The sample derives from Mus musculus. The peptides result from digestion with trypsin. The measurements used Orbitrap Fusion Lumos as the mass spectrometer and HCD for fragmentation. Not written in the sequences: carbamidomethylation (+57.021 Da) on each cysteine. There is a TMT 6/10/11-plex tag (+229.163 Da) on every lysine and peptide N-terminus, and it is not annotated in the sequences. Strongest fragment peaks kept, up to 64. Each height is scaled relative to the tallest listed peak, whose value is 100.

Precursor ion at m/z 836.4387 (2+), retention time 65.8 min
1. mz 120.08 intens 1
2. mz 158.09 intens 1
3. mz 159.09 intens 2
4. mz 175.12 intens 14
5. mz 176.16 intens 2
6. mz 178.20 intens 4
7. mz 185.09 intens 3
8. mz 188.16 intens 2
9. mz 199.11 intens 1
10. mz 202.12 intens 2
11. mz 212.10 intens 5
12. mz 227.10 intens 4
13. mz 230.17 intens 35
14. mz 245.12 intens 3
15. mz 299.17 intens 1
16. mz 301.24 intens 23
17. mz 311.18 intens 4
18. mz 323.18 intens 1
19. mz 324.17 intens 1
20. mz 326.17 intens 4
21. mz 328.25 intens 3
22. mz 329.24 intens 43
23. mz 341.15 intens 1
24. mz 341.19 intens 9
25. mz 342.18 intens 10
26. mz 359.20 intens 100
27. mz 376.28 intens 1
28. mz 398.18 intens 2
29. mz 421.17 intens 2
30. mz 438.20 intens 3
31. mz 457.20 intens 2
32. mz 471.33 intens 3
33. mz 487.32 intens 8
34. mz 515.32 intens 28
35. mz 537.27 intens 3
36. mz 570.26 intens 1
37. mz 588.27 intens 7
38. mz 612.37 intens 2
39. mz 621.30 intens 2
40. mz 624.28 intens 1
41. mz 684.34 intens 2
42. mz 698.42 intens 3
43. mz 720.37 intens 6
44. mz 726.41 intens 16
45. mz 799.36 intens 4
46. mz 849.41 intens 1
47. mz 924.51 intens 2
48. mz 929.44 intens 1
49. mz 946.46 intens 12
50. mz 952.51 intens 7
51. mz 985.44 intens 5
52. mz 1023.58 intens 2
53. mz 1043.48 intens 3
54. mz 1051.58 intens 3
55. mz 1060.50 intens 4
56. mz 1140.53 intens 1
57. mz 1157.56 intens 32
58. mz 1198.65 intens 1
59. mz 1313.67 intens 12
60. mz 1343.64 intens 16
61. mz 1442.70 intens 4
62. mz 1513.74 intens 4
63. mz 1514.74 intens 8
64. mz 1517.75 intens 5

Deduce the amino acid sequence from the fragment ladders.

The 2+ precursor at m/z 836.4387 corresponds to a neutral mass of 1670.863 Da.

y-ion series, C-terminus onward, starting at 19.018 (water plus a proton):
y1 175.12: +156.10 = R
y3 359.20: +184.08 = a gap (could be P + S, in either order)
y5 621.30: +262.10 = a gap (could be D + F, or M + M, in either order)
y6 720.37: +99.07 = V
y7 849.41: +129.04 = E
y8 946.46: +97.05 = P
y9 1060.50: +114.04 = N
y10 1157.56: +97.06 = P
y11 1343.64: +186.08 = W
Intact peptide (MH+) less the final y ion: 328.23 = V with the terminal +229.16

b fragments, read from the N-terminus, starting with one proton (1.007):
b1 329.24: +328.23 = V with the terminal +229.16
b2 515.32: +186.08 = W
b3 612.37: +97.05 = P
b4 726.41: +114.04 = N
b6 952.51: +226.10 = a gap (could be E + P, in either order)
b7 1051.58: +99.07 = V
b8 1198.65: +147.07 = F
b9 1313.67: +115.02 = D
Last b ion to MH+ minus water: 340.19 = a gap (residues unknown)

From these steps alone: VWPNPEVFD[gap 184.08]R.

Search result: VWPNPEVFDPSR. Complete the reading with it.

The gap of 184.08 is PS, calculated 184.085.
Whole peptide: calculated 1670.862 Da, measured 1670.863.

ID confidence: firm, 99%
Assigned peaks: 175.12 (y1) | 359.20 (y3) | 621.30 (y5) | 720.37 (y6) | 849.41 (y7) | 946.46 (y8) | 1060.50 (y9) | 1157.56 (y10) | 1343.64 (y11) | 329.24 (b1) | 515.32 (b2) | 612.37 (b3) | 726.41 (b4) | 952.51 (b6) | 1051.58 (b7) | 1198.65 (b8) | 1313.67 (b9) | 158.09 (y1-NH3) | 245.12 (y2-NH3) | 341.19 (y3-H2O) | 342.18 (y3-NH3) | 457.20 (y4-NH3) | 929.44 (y8-NH3) | 1043.48 (y9-NH3) | 1140.53 (y10-NH3) | 301.24 (a1) | 487.32 (a2) | 698.42 (a4) | 924.51 (a6) | 1023.58 (a7) | 185.09 (internal PS) | 199.11 (internal PE-CO) | 212.10 (internal PN) | 227.10 (internal PE) | 326.17 (internal PEV) | 341.15 (internal NPE) | 398.18 (internal WPN) | 438.20 (internal PNPE) | 537.27 (internal PNPEV) | 588.27 (internal PEVFD) | 684.34 (internal PNPEVF) | 120.08 (imm(F)) | 159.09 (imm(W)) | 230.17 (whole tag)